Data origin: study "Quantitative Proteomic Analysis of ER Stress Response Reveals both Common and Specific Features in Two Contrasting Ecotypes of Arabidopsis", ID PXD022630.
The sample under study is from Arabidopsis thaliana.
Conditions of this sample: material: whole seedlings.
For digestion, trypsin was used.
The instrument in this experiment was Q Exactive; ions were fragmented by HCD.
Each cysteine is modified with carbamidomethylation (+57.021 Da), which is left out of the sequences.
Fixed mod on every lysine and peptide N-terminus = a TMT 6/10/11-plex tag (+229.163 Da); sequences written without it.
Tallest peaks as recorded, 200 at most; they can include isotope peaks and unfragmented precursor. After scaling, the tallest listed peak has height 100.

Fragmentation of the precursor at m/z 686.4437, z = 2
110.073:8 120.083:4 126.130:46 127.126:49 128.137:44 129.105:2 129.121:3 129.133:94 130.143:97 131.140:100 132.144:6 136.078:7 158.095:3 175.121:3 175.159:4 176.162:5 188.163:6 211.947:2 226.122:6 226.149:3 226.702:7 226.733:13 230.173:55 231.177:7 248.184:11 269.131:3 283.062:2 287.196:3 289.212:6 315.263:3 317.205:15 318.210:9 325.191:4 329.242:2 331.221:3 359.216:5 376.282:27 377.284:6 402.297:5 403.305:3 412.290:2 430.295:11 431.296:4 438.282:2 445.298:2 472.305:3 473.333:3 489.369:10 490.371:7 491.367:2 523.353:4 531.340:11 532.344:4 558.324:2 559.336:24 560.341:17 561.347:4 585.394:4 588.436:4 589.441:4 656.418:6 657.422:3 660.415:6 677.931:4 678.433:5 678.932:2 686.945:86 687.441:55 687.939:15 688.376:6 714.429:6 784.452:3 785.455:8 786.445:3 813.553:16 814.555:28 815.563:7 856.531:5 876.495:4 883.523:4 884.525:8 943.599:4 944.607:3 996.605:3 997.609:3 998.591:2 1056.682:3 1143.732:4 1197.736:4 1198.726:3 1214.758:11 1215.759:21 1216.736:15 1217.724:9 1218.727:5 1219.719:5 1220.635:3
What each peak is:
376.282,y1 +K
489.369,y2 +L
588.436,y3 +V
813.553,y5 +PQ
317.205,b1 +S
430.295,b2 +I
559.336,b3 +E
784.452,b5 +PQ
883.523,b6 +V
996.605,b7 +L
412.290,b2-H2O
289.212,a1
402.297,a2
531.340,a3
677.931,parent-NH3(2+)
325.191,int PQV
438.282,int PQVL
230.173,whole tag
126.130,reporter
127.126,reporter
128.137,reporter
129.133,reporter
130.143,reporter
131.140,reporter
132.144,reporter iso1
231.177,whole tag iso1
377.284,y1 iso1
403.305,a2 iso1
431.296,b2 iso1
490.371,y2 iso1
491.367,y2 iso2
532.344,a3 iso1
560.341,b3 iso1
561.347,b3 iso2
678.433,parent-NH3(2+) iso1
678.932,parent-NH3(2+) iso2
997.609,b7 iso1
Call: SIEPQVLK, very strong
Molecular formula: C57[13C]8H112N12[15N]2O17
Intensity explained: 60%
Bonds covered: 6 of 7
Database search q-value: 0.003
Order not fixed by the main ion series: P4-Q5